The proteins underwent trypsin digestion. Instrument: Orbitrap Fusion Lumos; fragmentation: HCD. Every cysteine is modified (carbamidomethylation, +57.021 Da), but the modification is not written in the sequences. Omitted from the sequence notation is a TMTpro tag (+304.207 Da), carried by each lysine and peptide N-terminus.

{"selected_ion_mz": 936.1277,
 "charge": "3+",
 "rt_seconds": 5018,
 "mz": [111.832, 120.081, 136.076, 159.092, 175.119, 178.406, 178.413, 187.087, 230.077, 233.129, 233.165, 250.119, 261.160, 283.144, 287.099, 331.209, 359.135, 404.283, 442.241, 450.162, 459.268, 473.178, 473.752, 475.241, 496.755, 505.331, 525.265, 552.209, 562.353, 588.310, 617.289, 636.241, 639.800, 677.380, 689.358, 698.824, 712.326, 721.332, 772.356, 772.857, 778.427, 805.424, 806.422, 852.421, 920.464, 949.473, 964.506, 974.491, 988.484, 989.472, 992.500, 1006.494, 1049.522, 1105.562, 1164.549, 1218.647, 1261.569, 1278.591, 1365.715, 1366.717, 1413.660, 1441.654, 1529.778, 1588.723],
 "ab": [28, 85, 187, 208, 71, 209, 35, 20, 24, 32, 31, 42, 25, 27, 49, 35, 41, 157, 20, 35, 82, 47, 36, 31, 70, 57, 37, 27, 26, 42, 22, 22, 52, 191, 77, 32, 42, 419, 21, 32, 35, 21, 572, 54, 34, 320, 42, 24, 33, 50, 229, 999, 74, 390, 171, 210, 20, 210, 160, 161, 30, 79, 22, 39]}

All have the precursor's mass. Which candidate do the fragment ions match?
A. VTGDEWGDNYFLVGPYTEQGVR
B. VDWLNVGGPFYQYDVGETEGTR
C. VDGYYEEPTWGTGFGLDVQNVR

VTGDEWGDNYFLVGPYTEQGVR, labeled A. b and y ions that find a matching peak: 23 for A, 2 for B and 2 for C.

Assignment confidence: 99%
Assigned peaks:
1006.494,y9
806.422,b5
1105.562,y10
949.473,y8
992.500,b6
1278.591,b9
1218.647,y11
159.092,W immonium
677.380,b4
136.076,Y immonium
1164.549,b8
1366.717,y12 M+1
1365.715,y12
404.283,b1
120.081,F immonium
459.268,y4
1441.654,b10
689.358,y6
1049.522,b7
175.119,y1
505.331,b2
852.421,y7
989.472,y9-17
287.099,int. GDN
473.178,int. WGDN
588.310,y5
964.506,a6
359.135,int. WGD
1588.723,b11
778.427,a5
450.162,int. GDNY
331.209,y3
988.484,y9-18
233.165,int. FL-28
475.241,y8(2+)
1413.660,a10
562.353,b3
261.160,int. FL
974.491,b6-18
230.077,int. DN
442.241,y4-17
1261.569,b9-17